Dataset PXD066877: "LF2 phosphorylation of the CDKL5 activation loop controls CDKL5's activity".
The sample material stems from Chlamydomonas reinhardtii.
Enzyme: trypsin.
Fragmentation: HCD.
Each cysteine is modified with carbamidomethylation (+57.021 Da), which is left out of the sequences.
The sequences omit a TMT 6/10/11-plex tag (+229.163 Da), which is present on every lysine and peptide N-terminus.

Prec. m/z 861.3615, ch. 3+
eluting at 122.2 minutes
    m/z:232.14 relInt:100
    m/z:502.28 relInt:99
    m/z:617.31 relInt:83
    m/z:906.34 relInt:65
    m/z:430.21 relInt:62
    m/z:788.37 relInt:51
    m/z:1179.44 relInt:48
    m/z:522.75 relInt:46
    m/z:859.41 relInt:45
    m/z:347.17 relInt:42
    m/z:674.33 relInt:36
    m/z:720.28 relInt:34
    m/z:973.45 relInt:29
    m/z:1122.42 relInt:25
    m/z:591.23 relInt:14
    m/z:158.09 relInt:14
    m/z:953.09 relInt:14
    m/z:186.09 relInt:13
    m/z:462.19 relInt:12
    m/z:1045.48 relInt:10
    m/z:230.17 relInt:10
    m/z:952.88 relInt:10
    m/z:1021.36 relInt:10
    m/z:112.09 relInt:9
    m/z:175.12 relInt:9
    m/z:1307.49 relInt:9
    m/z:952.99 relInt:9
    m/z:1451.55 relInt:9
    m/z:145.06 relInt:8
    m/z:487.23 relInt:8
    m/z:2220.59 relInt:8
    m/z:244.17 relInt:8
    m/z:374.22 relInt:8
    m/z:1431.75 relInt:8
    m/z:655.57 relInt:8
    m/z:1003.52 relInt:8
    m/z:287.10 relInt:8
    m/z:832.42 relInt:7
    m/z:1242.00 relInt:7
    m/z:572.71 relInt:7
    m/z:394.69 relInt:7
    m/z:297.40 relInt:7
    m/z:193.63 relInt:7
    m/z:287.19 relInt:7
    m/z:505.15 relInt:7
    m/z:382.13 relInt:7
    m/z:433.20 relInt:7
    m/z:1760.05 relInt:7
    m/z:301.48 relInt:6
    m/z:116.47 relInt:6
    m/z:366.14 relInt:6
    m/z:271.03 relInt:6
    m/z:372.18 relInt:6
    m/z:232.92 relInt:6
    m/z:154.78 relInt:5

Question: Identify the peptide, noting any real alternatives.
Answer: GSGAN(deam)GNANASGSGAGTDGEEEDDGR
Assignment confidence: 0.99
Other contenders: nothing close

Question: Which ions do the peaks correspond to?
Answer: imm(R-NH3) = 112.09 | int SG = 145.06 | y1-NH3 = 158.09 | y1 = 175.12 | int NA = 186.09 | tag ion = 230.17 | y2 = 232.14 | int N(deam)GN = 287.10 | b1 = 287.19 | y3 = 347.17 | b2 = 374.22 | y4 = 462.19 | b4 = 502.28 | y5 = 591.23 | b5 = 617.31 | b6 = 674.33 | y6 = 720.28 | b7 = 788.37 | b8 = 859.41 | y8 = 906.34 | b9 = 973.45 | y9 = 1021.36 | y10 = 1122.42 | y11 = 1179.44 | y13 = 1307.49 | y15 = 1451.55

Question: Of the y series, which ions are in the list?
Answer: y1, y2, y3, y4, y5, y6, y8, y9, y10, y11, y13 and y15.